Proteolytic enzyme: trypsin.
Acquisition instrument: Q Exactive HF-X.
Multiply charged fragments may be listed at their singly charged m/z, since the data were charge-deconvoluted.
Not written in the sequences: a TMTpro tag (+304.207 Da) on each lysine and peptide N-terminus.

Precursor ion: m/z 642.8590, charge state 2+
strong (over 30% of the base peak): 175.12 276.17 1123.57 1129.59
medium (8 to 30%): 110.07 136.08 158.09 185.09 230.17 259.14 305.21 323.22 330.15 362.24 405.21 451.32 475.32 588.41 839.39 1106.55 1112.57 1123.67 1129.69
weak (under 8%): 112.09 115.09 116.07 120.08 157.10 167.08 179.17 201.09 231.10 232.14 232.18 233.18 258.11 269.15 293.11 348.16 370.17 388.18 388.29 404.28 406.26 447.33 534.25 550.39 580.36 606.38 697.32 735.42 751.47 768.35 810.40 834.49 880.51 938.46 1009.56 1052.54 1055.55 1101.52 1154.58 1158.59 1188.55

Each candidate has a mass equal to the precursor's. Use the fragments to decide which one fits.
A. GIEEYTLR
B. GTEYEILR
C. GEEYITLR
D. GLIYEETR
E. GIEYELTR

D: GLIYEETR. b and y ions matched to peaks: 4 for A, 2 for B, 2 for C, 12 for D and 6 for E.

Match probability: 99%
Fragment matches:
| m/z | ion |
|---|---|
| 112.09 | immonium R-NH3 |
| 136.08 | immonium Y |
| 158.09 | y1-NH3 |
| 175.12 | y1 |
| 259.14 | y2-NH3 |
| 276.17 | y2 |
| 305.21 | tag ion |
| 362.24 | b1 |
| 388.18 | y3-NH3 |
| 405.21 | y3 |
| 447.33 | a2 |
| 475.32 | b2 |
| 534.25 | y4 |
| 588.41 | b3 |
| 697.32 | y5 |
| 751.47 | b4 |
| 810.40 | y6 |
| 880.51 | b5 |
| 1009.56 | b6 |